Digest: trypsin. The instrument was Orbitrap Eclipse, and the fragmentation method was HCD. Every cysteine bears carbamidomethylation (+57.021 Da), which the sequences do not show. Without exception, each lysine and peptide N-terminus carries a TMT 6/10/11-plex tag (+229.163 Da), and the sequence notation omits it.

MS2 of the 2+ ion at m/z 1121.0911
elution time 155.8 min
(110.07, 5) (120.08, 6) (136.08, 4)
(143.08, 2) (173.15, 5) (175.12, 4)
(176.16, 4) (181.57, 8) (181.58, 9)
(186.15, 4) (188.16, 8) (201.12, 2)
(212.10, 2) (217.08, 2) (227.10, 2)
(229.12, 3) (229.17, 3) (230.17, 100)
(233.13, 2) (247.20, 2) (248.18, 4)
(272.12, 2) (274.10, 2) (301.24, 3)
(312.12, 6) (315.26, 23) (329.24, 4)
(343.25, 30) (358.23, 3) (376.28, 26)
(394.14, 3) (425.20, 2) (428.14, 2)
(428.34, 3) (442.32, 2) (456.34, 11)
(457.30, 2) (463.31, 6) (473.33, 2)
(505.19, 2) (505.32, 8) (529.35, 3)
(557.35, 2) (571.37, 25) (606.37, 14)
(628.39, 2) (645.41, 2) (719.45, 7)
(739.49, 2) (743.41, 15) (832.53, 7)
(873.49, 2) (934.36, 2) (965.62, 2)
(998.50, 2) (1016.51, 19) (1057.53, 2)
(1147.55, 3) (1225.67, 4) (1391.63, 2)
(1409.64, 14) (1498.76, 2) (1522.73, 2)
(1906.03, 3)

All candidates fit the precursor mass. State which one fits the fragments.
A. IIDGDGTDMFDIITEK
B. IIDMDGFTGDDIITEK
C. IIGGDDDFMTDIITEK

Option A.

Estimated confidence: confident
Annotated peaks:
230.17 → whole tag
343.25 → b1
376.28 → y1
571.37 → b3
315.26 → a1
1016.51 → b8
743.41 → b5
606.37 → y3
1409.64 → b11
456.34 → b2
505.32 → y2
832.53 → y5
719.45 → y4
120.08 → imm F
1225.67 → y8
1147.55 → b9
394.14 → int DMF
229.12 → int ID
428.34 → a2
274.10 → int DGT
628.39 → b4
217.08 → int TD
1391.63 → b11-H2O
201.12 → int ID-CO
998.50 → b8-H2O
1498.76 → y11
1522.73 → b12